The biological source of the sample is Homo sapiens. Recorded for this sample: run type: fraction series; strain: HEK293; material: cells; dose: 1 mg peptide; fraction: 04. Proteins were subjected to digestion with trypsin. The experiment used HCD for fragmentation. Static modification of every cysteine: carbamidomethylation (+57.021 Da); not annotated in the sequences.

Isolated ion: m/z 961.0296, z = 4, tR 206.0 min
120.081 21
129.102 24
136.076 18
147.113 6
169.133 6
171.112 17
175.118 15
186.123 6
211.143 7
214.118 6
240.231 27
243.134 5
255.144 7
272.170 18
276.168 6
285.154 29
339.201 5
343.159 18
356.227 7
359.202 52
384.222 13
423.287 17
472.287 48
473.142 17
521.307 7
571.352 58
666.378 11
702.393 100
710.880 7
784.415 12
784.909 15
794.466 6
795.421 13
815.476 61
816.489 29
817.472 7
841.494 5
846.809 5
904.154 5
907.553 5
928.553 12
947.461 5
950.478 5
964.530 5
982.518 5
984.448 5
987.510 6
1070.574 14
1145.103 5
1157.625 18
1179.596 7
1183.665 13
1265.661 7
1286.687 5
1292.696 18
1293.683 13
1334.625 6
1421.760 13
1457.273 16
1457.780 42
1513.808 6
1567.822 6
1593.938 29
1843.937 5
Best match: VANVELYYRAIQFYLEFKPLLLNDLLMVLSPR
Probability: 99%
Modified residues: none; Mass error: -4.1 ppm; Share of listed intensity explained: 70%; Protein: Clathrin heavy chain 1 (CLTC, Q00610); Residues: 1398-1429; Species: Homo sapiens; Neutral mass: 3840.089 Da
Peaks accounted for: {"175.118": "y1", "272.170": "y2", "359.202": "y3", "472.287": "y4", "571.352": "y5", "702.393": "y6", "815.476": "y7", "928.553": "y8", "1157.625": "y10", "1593.938": "y14", "171.112": "b2", "285.154": "b3", "384.222": "b4", "1179.596": "b10", "1292.696": "b11", "710.880": "b12²⁺", "1567.822": "b13", "784.415": "b13²⁺", "1457.273": "b24²⁺", "1513.808": "b25²⁺", "255.144": "y2-NH3", "356.227": "a4", "186.123": "internal NV-CO", "211.143": "internal PL", "214.118": "internal NV", "243.134": "internal EL", "276.168": "internal FK", "343.159": "internal NVE", "666.378": "internal PLLLND", "120.081": "imm F", "136.076": "imm Y", "784.909": "b13²⁺ isotope", "1457.780": "b24²⁺ isotope"}